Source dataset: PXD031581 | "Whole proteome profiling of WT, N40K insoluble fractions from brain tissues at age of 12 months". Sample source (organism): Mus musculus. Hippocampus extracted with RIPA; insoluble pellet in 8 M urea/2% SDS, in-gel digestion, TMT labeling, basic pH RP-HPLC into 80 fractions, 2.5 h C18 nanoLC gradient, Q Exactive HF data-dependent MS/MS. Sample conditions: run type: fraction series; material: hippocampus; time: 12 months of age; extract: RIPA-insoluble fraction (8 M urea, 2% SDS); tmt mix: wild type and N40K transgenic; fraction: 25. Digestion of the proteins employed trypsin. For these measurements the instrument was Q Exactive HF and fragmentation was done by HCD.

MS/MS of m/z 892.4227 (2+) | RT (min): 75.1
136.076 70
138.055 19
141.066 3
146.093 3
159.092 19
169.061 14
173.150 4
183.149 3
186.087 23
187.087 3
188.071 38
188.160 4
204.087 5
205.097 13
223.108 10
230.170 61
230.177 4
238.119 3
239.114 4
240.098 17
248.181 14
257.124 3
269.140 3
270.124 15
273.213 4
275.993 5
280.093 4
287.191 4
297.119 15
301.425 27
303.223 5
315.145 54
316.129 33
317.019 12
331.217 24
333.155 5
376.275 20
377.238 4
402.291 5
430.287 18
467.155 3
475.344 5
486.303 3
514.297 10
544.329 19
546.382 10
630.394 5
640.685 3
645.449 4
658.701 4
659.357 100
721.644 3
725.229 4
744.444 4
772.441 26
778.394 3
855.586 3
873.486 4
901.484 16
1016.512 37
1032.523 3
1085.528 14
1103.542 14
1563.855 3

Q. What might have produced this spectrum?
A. (+229.16)-TVNDLEDSYGQQW (99%)

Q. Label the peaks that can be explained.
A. Imm-Y 136.076 | Imm-W 159.092 | internal-GQ 186.087 | y1-H2O 187.087 | y1 205.097 | tag ion 230.170 | internal-QQ 257.124 | a1 303.223 | y2-H2O 315.145 | y2-NH3 316.129 | b1 331.217 | y2 333.155 | a2 402.291 | b2 430.287 | b3 544.329 | b4 659.357 | a5 744.444 | b5 772.441 | a6 873.486 | b6 901.484 | b7 1016.512 | b8-H2O 1085.528 | b8 1103.542

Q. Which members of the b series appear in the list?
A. b1, b2, b3, b4, b5, b6, b7 and b8.

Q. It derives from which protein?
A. Sodium/potassium-transporting ATPase subunit alpha-3 (Atp1a3, Q6PIC6), residues 884 to 896.

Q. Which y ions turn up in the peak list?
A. y1 and y2.

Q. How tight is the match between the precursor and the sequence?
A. By calculation the m/z is 892.4205, which means an error of +2.5 ppm.